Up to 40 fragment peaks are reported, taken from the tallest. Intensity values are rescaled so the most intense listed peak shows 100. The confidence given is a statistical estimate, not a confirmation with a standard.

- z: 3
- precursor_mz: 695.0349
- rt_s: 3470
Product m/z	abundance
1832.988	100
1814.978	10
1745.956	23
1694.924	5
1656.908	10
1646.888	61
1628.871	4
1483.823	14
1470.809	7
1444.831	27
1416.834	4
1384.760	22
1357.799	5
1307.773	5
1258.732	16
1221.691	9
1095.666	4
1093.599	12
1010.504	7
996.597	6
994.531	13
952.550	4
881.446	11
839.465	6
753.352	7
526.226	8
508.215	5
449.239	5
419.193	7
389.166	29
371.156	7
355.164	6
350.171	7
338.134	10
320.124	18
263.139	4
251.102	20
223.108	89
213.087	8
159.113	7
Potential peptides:
1. SYSVYVYKVLKQVHPDTG (prob. 0.99)
Modified residues: none
Monoisotopic mass: 2082.0786 Da
Mass error: +2.1 ppm
Share of listed intensity explained: 82%
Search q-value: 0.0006
Observed mass: 2082.083 Da
Peaks accounted for: internal PD = 213.087, a2+ = 223.108, b2+ = 251.102, internal VY = 263.139, b3-H2O+ = 320.124, b3+ = 338.134, internal YSV = 350.171, y4-H2O+ = 371.156, y4+ = 389.166, b4-H2O+ = 419.193, internal SVYV = 449.239, y5-H2O+ = 508.215, y5+ = 526.226, y7+ = 753.352, y8+ = 881.446, y9+ = 994.531, y10+ = 1093.599, y11+ = 1221.691, y12+ = 1384.760, y13+ = 1483.823, y14-H2O+ = 1628.871, y14+ = 1646.888, b14+ = 1694.924, y15+ = 1745.956, y16-H2O+ = 1814.978, y16+ = 1832.988

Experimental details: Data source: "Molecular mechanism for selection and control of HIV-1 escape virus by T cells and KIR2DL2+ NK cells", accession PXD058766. The study covers Homo sapiens and Human immunodeficiency virus 1. Protease treatment was omitted before the peptides were measured. The spectra were recorded on Q Exactive HF.